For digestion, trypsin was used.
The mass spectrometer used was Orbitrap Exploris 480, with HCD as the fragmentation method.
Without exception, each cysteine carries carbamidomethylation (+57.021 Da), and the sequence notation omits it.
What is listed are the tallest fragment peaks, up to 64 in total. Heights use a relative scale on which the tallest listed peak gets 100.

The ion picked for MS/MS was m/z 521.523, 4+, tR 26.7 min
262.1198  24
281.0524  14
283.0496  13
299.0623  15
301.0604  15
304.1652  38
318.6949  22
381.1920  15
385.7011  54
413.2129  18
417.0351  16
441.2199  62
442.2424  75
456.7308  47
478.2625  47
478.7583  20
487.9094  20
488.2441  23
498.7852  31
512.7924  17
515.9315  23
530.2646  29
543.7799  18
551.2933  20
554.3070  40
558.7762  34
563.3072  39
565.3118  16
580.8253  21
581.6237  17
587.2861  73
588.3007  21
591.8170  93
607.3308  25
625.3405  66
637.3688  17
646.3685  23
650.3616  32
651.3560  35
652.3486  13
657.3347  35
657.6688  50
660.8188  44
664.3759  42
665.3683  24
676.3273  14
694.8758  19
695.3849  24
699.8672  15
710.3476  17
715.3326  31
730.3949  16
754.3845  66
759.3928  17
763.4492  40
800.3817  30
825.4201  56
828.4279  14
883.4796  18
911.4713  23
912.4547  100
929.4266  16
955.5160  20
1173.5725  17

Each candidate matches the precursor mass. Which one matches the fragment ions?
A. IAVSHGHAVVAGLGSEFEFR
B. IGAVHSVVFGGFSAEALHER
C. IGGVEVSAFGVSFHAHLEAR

B (IGAVHSVVFGGFSAEALHER). The b and y ion matches total 2 for A, 20 for B and 2 for C.

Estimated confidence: 0.99
Fragment annotation: 912.4547 [y8], 587.2861 [y11^2], 625.3405 [y5], 754.3845 [y6], 441.2199 [y3], 825.4201 [y7], 657.6688 [y19^3+i], 456.7308 [y8^2], 660.8188 [y12^2], 664.3759 [b7], 763.4492 [b8], 554.3070 [y4], 304.1652 [y2], 657.3347 [y19^3], 558.7762 [y10^2], 530.2646 [y9^2], 607.3308 [y5-18], 262.1198 [internal FGG], 646.3685 [b7-18], 413.2129 [y7^2], 710.3476 [y13^2], 581.6237 [y16^3], 1173.5725 [y11], 565.3118 [b6]